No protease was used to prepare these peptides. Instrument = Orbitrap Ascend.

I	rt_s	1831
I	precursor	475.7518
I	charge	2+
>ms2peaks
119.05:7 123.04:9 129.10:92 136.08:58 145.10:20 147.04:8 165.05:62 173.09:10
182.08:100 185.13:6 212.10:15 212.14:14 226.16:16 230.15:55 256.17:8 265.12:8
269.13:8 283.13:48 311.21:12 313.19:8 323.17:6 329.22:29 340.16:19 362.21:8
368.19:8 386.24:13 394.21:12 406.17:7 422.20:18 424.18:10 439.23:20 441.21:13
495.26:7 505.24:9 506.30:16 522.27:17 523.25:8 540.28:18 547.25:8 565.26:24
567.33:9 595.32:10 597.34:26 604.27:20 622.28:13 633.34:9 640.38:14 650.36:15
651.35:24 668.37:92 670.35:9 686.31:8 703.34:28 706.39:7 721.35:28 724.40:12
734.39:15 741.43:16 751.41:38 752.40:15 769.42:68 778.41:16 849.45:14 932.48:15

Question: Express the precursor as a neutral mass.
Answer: Subtract 1.00728 from the m/z and multiply the result by 2: 949.489 Da.

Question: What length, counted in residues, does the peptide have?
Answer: 9 amino acid residues.

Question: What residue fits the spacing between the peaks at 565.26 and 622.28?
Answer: Here the gap is 57.02, a match for glycine (G) with its residue mass of 57.02.

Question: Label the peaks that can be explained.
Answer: [(182.08, "y1 +Y"), (283.13, "y2 +T"), (565.26, "y5 +PNA"), (622.28, "y6 +G"), (721.35, "y7 +V"), (849.45, "y8 +K"), (230.15, "b2 +TK"), (329.22, "b3 +V"), (386.24, "b4 +G"), (597.34, "b6 +PN"), (668.37, "b7 +A"), (769.42, "b8 +T"), (265.12, "y2-H2O"), (547.25, "y5-H2O"), (604.27, "y6-H2O"), (703.34, "y7-H2O"), (212.14, "b2-H2O"), (311.21, "b3-H2O"), (650.36, "b7-H2O"), (651.35, "b7-NH3"), (751.41, "b8-H2O"), (640.38, "a7"), (741.43, "a8"), (145.10, "int. AT-CO"), (173.09, "int. AT"), (212.10, "int. PN"), (269.13, "int. GPN"), (340.16, "int. GPNA"), (368.19, "int. VGPN"), (136.08, "immonium Y")]

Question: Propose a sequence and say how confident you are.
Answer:
* TKVGPNATY - 99%